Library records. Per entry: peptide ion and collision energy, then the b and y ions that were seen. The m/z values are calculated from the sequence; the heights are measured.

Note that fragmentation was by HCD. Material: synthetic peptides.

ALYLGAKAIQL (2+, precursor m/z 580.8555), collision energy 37
- 132.1019:26 y1+
- 185.1284:100 b2+
- 260.1605:18 y2+
- 348.1918:52 b3+
- 373.2445:4 y3+
- 451.2789:2 b9++
- 461.2758:3 b4+
- 518.2973:4 b5+
- 572.3766:13 y5+
- 589.3344:8 b6+
- 643.4138:5 y6+
- 700.4352:36 y7+
- 717.4294:16 b7+
- 788.4665:16 b8+
- 813.5193:11 y8+
- 901.5505:2 b9+
- 976.5826:3 y9+

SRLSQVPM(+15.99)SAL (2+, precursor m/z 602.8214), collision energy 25
- 132.1019:3 y1+
- 203.1390:4 y2+
- 244.1404:1 b2+
- 290.1711:3 y3+
- 336.1954:1 b6++
- 357.2245:1 b3+
- 384.7218:3 b7++
- 437.2065:1 y4+
- 444.2565:2 b4+
- 458.2395:8 b8++
- 501.7555:12 b9++
- 534.2592:64 y5+
- 537.2740:18 b10++
- 572.3151:8 b5+
- 633.3276:5 y6+
- 671.3835:100 b6+
- 761.3862:1 y7+
- 768.4363:1 b7+
- 848.4182:1 y8+
- 915.4717:8 b8+
- 961.5023:1 y9+
- 1002.5037:5 b9+
- 1073.5408:4 b10+

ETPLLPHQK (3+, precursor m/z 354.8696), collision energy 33
- 147.1128:40 y1+
- 206.6188:2 y3++
- 231.0975:3 b2+
- 255.1452:20 y4++
- 275.1714:30 y2+
- 311.6872:3 y5++
- 368.2292:2 y6++
- 412.2303:52 y3+
- 416.7556:5 y7++
- 509.2831:100 y4+
- 622.3671:19 y5+
- 735.4512:13 y6+

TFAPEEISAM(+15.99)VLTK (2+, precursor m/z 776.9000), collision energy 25
- 147.1128:1 y1+
- 248.1605:3 y2+
- 249.1234:23 b2+
- 320.1605:13 b3+
- 361.2445:2 y3+
- 417.2133:1 b4+
- 460.3130:1 y4+
- 546.2559:1 b5+
- 568.7970:1 y10++
- 607.3484:2 y5+
- 617.3234:100 y11++
- 652.8420:37 y12++
- 675.2985:2 b6+
- 678.3855:4 y6+
- 726.3762:1 y13++
- 765.4175:15 y7+
- 788.3825:2 b7+
- 875.4146:1 b8+
- 878.5016:8 y8+
- 1007.5442:8 y9+
- 1093.4871:1 b10+
- 1136.5868:5 y10+
- 1192.5554:1 b11+
- 1233.6395:30 y11+
- 1304.6766:7 y12+

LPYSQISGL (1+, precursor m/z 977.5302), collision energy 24
- 211.1441:3 b2+
- 276.1554:1 y3+
- 374.2074:4 b3+
- 389.2395:3 y4+
- 461.2395:4 b4+
- 517.2980:6 y5+
- 589.2980:54 b5+
- 604.3301:12 y6+
- 702.3821:100 b6+
- 767.3934:5 y7+
- 789.4141:35 b7+
- 846.4356:19 b8+
- 864.4462:19 y8+